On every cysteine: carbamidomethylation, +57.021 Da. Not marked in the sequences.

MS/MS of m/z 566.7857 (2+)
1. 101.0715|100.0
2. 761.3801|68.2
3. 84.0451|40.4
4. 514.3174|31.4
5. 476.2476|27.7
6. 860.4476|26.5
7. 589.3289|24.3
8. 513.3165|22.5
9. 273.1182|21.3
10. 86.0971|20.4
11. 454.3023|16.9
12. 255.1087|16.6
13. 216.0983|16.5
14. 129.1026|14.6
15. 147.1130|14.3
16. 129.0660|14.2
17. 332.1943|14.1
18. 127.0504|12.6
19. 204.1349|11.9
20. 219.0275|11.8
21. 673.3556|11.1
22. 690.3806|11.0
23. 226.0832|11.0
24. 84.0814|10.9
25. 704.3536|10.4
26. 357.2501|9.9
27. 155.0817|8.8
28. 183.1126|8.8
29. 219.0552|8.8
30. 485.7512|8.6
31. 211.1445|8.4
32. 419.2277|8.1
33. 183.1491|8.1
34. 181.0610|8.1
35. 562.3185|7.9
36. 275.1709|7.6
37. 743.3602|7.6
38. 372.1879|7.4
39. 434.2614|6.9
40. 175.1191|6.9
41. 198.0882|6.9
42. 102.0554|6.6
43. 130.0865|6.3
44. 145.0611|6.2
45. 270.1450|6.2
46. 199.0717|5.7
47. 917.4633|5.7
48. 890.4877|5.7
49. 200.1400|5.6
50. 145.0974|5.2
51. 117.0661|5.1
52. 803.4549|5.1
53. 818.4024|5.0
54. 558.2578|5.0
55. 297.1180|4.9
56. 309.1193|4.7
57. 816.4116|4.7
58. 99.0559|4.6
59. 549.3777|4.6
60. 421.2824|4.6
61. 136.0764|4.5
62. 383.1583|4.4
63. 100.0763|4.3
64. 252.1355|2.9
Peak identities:
y1 +K	147.11
y2 +G	204.13
y3 +A	275.17
y4 +G	332.19
y5 +S	419.23
y6 +G	476.25
y7 +L	589.33
y8 +D	704.35
y9 +G	761.38
y10 +V	860.45
b2 +GS	145.06
b3 +Q	273.12
b4 +V	372.19
y1-H2O	129.10
y1-NH3	130.09
y9-H2O	743.36
y11-H2O^2	485.75
b2-H2O	127.05
b3-H2O	255.11
a2	117.07
int SGA-H2O	198.09
int SGA	216.10
immonium Q-NH3	84.05
immonium K-NH3	84.08
immonium L/I	86.10
immonium Q	101.07
Shortlist:
#1 GSQVGDLGSGAGK (99%)
Molecular formula: C45H77N15O19
Calculated mass: 1131.5520 Da
Mass error: +4.3 ppm
Matched intensity: 62%
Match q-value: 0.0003
Precursor neutral mass: 1131.557 Da

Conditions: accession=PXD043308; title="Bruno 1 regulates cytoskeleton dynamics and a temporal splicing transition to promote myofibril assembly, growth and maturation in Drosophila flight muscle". Source organism: Drosophila melanogaster. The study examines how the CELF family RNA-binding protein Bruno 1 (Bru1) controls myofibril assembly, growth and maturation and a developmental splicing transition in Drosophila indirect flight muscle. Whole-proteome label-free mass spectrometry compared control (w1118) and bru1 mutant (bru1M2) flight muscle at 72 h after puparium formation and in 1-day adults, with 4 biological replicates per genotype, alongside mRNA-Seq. Conditions of this sample: material: flight muscle. Enzymatic digestion was performed using trypsin. Acquired on Q Exactive HF with HCD.